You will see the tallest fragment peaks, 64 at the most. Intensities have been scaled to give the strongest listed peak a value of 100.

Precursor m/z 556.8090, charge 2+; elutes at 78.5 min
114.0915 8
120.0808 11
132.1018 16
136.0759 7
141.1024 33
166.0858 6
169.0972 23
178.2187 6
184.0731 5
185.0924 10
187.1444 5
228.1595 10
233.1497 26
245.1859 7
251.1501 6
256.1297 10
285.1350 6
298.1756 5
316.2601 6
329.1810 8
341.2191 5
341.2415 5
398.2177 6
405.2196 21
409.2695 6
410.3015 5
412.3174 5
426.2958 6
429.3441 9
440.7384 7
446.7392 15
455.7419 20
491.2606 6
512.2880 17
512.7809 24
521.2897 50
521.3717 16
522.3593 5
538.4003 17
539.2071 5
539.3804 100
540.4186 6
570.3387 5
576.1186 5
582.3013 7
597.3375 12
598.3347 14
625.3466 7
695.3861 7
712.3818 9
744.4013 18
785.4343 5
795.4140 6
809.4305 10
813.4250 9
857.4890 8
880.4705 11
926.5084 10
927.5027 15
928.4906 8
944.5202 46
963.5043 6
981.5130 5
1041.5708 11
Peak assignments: y(1) at 132.1018; y(2) at 233.1497; y(5) at 597.3375; y(6) at 744.4013; y(7) at 857.4890; y(8) at 944.5202; y(9) at 1041.5708; y(9)²⁺ at 521.2897; b(2) at 169.0972; b(3) at 256.1297; b(8) at 880.4705; b(8)²⁺ at 440.7384; b(9) at 981.5130; b(9)²⁺ at 491.2606; y(1)-H2O at 114.0915; y(3)-H2O at 329.1810; y(8)-H2O at 926.5084; y(8)-NH3 at 927.5027; y(9)-H2O²⁺ at 512.2880; y(9)-NH3²⁺ at 512.7809; b(9)-H2O at 963.5043; a(2) at 141.1024; internal-PS at 185.0924; internal-HL at 251.1501; internal-FH at 285.1350; internal-PSL at 298.1756; internal-LFH at 398.2177; internal-PSLFH at 582.3013; internal-PSLFHL at 695.3861; Imm-F at 120.0808
First choice: APSLFHLNTL, firm
Modifications: none; Elemental formula: C52H81N13O14; Mass error: +0.8 ppm; Share of listed intensity explained: 53%; Backbone bonds with an ion: 7 of 9; Protein: Rho GTPase-activating protein 7 (DLC1, Q96QB1); Residues: 1230-1239

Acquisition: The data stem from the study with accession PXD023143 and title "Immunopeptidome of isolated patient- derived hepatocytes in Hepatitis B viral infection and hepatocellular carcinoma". Sample source (organism): Homo sapiens. Sample conditions: extract: HLA-I bound peptides (immunoprecipitation). The peptides under study were measured in the absence of a protease digestion step. Spectra were recorded on Orbitrap Fusion Lumos using HCD fragmentation.